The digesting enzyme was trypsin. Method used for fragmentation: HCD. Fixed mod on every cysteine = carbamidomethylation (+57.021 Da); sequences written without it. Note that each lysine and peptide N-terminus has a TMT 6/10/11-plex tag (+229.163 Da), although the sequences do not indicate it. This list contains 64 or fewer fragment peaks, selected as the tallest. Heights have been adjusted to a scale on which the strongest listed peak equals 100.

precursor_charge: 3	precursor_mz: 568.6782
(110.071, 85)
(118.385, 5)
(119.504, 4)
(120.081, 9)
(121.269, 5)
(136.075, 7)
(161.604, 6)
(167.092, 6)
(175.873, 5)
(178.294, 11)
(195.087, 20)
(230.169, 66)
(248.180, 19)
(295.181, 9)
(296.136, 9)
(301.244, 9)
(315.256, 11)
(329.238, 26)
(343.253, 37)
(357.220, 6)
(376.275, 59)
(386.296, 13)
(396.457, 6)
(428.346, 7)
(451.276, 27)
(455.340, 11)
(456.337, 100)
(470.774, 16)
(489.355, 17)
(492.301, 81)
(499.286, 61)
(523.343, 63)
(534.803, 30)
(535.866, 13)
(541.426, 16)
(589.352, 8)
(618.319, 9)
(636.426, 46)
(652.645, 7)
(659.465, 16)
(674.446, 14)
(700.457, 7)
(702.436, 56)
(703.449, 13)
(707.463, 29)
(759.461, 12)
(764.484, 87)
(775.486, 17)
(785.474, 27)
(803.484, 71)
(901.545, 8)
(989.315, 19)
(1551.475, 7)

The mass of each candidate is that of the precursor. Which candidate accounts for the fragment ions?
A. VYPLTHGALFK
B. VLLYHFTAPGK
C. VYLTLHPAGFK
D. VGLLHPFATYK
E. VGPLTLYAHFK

Answer: A
b and y ions matched in the spectrum: 15 for A, 3 for B, 4 for C, 2 for D and 3 for E.

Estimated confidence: secure, 99%
Ion assignments: 764.484 y5; 110.071 imm. H; 492.301 b2; 803.484 b5; 230.169 cleaved tag; 523.343 y2; 499.286 b7^2+; 376.275 y1; 702.436 b4; 636.426 y3; 534.803 b8^2+; 707.463 y4; 785.474 b5-18; 451.276 y6^2+; 329.238 b1; 195.087 int HG; 775.486 a5; 470.774 b6^2+; 674.446 a4; 120.081 imm. F; 301.244 a1; 296.136 int THG; 589.352 b3; 901.545 y6; 136.075 imm. Y; 167.092 int HG-28